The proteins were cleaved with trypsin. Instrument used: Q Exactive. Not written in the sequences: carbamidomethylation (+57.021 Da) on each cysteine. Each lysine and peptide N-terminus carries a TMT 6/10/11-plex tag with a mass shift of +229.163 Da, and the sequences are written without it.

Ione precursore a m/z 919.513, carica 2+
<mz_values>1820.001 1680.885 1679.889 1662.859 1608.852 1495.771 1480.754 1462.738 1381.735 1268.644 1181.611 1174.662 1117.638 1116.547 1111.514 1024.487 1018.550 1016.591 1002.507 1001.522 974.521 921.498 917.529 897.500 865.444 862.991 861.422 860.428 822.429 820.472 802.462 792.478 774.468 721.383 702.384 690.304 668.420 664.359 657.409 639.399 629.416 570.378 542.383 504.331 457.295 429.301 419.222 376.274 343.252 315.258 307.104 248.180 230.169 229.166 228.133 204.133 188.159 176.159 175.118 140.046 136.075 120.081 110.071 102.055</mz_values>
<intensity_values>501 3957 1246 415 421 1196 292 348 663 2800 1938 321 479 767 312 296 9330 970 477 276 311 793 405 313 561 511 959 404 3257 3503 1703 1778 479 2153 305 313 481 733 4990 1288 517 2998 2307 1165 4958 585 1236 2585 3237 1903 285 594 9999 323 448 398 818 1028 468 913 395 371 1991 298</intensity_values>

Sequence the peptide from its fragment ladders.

The precursor has m/z 919.513 and charge 2+, which gives a neutral mass of 1837.011 Da.

y series, C-terminal residue first, counted from water plus a proton (19.018):
y1 376.274: +357.256 = K(+229.16)
y2 504.331: +128.057 = Q
y3 664.359: +160.028 = C(+57.02)
y4 721.383: +57.024 = G
y5 822.429: +101.046 = T
y6 921.498: +99.069 = V
y7 1018.550: +97.052 = P
y8 1181.611: +163.061 = Y
y9 1268.644: +87.033 = S
y10 1381.735: +113.091 = L/I
y11 1495.771: +114.036 = N
From: last y ion; to: whole peptide (MH+); difference: 342.25 = L/I with the terminal +229.16

b series, read from the N-terminus, starting from a proton (1.007):
b1 343.252: +342.245 = L/I with the terminal +229.16
b2 457.295: +114.043 = N
b3 570.378: +113.083 = L/I
b4 657.409: +87.031 = S
b5 820.472: +163.063 = Y
b6 917.529: +97.057 = P
b7 1016.591: +99.062 = V
b8 1117.638: +101.047 = T
b9 1174.662: +57.024 = G
b11 1462.738: +288.076 = tentatively C(+57.02) + Q, order unknown
From: last b ion; to: whole peptide (MH+ - H2O); difference: 357.27 = K(+229.16)

The peptide comes out as LNISYPVTGCQK, calculated mass 1837.017 Da. Note that the steps do not separate L from I.

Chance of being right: 0.99
Interpreted peaks:
136.075: immonium Y
228.133: int. NI
230.169: whole tag
315.258: a1
343.252: b1
376.274: y1
429.301: a2
457.295: b2
504.331: y2
542.383: a3
570.378: b3
629.416: a4
639.399: b4-H2O
657.409: b4
664.359: y3
721.383: y4
792.478: a5
802.462: b5-H2O
820.472: b5
822.429: y5
917.529: b6
921.498: y6
1001.522: y7-NH3
1016.591: b7
1018.550: y7
1117.638: b8
1174.662: b9
1181.611: y8
1268.644: y9
1381.735: y10
1462.738: b11
1495.771: y11